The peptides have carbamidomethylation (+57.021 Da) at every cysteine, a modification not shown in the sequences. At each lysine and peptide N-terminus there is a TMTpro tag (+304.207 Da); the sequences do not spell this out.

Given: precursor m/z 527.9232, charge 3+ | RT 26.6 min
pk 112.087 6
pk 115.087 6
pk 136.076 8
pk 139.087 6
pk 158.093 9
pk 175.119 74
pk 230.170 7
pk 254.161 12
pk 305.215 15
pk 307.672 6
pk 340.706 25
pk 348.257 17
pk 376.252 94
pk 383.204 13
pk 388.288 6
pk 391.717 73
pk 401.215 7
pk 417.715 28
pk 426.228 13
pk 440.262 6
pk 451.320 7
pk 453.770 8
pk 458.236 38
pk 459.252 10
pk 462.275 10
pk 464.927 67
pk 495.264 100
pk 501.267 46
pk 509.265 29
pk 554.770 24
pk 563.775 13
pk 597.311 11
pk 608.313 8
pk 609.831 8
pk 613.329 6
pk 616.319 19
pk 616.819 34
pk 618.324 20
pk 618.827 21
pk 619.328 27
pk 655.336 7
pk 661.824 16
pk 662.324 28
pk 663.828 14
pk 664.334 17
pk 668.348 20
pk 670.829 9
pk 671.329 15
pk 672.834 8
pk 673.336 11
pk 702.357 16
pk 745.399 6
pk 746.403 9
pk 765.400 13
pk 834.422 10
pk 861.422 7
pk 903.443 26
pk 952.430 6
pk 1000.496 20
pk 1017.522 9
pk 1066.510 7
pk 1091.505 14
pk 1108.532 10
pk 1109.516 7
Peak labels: y1 +R (175.119), y3 +PE (401.215), y4 +G (458.236), y5(2+) +R (307.672), y7(2+) +PA (391.717), b1 +A (376.252), y1-NH3 (158.093), y3-H2O (383.204), y5-NH3 (597.311), y6-NH3 (668.348), y7-NH3 (765.400), y8-H3PO4(2+) (426.228), y10-H3PO4 (1108.532), y10-H3PO4(2+) (554.770), b4-H3PO4 (702.357), b10-H3PO4(2+) (655.336), a1 (348.257), parent-H3PO4(3+) (495.264), internal PARGPE (608.313), imm(R-NH3) (112.087), whole tag (305.215)
Possible identities:
1) APCS[+79.9663]PARGPER (prob. 99%)
PTMs: phosphorylation on S4 | Chemical formula: C56[13C]7H106N19[15N]2O22PS | Precursor error: +1.4 ppm | Matched intensity: 46% | Organism: Homo sapiens | Order taken from the database: P2-S4, P5-A6, P9-E10

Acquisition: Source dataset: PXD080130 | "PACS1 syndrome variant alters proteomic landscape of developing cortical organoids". Origin (species): Homo sapiens. Organoids were sonicated and digested with trypsin on S-Traps, then labelled in five TMTpro 16-plexes with a pooled reference channel. Peptides were split for high-pH reverse-phase fractionation (8 fractions) and Fe-NTA phosphopeptide enrichment (5 fractions), then analysed on an Orbitrap Fusion Lumos. Recorded for this sample: material: cortical organoids. Proteins were subjected to digestion with trypsin. How were the spectra acquired? On Orbitrap Fusion Lumos, using HCD.